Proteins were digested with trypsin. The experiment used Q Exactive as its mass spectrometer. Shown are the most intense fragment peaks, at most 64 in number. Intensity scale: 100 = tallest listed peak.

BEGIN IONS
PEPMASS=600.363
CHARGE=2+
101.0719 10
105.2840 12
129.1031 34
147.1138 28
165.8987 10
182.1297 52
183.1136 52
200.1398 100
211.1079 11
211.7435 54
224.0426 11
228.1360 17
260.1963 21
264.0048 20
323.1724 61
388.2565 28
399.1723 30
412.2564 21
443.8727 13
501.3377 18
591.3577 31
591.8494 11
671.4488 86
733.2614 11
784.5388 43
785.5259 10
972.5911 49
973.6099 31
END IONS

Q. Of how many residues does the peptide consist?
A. Its length is 12 residues.

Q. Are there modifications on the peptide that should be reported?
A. No modifications to list.

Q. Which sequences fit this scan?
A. QVGMIGLLGAIK (very strong, 99%)

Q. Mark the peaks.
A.
y1: 147.1138
y2: 260.1963
y4: 388.2565
y5: 501.3377
y7: 671.4488
y8: 784.5388
y10: 972.5911
b2: 228.1360
y1-H2O: 129.1031
b2-NH3: 211.1079
b4-NH3: 399.1723
a1: 101.0719
a2: 200.1398
prec-H2O 2+: 591.3577
prec-NH3 2+: 591.8494

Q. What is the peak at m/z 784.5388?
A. At m/z 784.5388 the ion is y8, which denotes the last 8 residues (IGLLGAIK), charge 1+.